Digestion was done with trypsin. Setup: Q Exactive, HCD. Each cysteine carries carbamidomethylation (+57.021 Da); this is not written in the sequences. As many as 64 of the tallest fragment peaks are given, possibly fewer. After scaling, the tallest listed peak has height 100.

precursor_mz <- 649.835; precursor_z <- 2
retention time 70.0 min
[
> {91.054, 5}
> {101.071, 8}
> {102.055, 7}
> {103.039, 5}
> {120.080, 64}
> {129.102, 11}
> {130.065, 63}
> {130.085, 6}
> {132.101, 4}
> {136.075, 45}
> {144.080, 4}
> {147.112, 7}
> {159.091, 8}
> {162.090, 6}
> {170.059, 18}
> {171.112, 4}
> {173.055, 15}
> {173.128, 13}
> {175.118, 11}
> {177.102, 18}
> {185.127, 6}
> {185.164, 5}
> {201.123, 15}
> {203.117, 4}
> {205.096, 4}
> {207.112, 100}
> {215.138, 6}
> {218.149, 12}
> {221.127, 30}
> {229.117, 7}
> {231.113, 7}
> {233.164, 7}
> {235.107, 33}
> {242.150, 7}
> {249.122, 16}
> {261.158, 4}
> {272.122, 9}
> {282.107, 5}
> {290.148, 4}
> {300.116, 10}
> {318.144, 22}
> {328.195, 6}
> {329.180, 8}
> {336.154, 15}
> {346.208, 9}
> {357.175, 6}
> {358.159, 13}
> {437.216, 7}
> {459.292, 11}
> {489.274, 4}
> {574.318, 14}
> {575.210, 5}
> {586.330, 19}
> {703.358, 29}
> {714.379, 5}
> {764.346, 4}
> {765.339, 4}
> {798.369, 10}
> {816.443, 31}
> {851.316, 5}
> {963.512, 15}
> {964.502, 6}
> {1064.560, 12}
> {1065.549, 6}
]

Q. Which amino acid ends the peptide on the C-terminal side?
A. Lysine, K.

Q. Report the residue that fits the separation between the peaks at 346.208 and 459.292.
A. Subtraction gives 113.084, which matches the residue mass of leucine or isoleucine (L/I) (113.084).

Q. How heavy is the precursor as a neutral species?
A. 1297.655 Da [(m/z − 1.00728) × 2].

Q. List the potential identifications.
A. SFTFLEDLQAK (99%)

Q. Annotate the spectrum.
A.
- 207.112: a(2)
- 120.080: imm. F
- 235.107: b(2)
- 816.443: y(7)
- 221.127: internal FT-28
- 703.358: y(6)
- 318.144: b(3)-18
- 249.122: internal FT
- 336.154: b(3)
- 963.512: y(8)
- 201.123: y(2)-17
- 574.318: y(5)
- 358.159: internal LED
- 218.149: y(2)
- 1064.560: y(9)
- 459.292: y(4)
- 129.102: y(1)-18
- 346.208: y(3)
- 329.180: y(3)-17
- 101.071: imm. Q
- 229.117: internal DL
- 102.055: imm. E
- 147.112: y(1)
- 233.164: internal FL-28
- 242.150: internal LQ
- 231.113: internal FT-18
- 130.085: y(1)-17
- 328.195: y(3)-18
- 357.175: internal DLQ
- 261.158: internal FL

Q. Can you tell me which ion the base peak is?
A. The annotation at m/z 207.112 is a(2), which stands for the first 2 residues (SF), charge 1+, minus CO.

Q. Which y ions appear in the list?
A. y1, y2, y3, y4, y5, y6, y7, y8 and y9.

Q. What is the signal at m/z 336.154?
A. The signal at m/z 336.154 is annotated b(3): the first 3 residues (SFT), charge 1+.

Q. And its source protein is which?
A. Serpin B13 (SERPINB13, Q9UIV8), residues 221 to 231.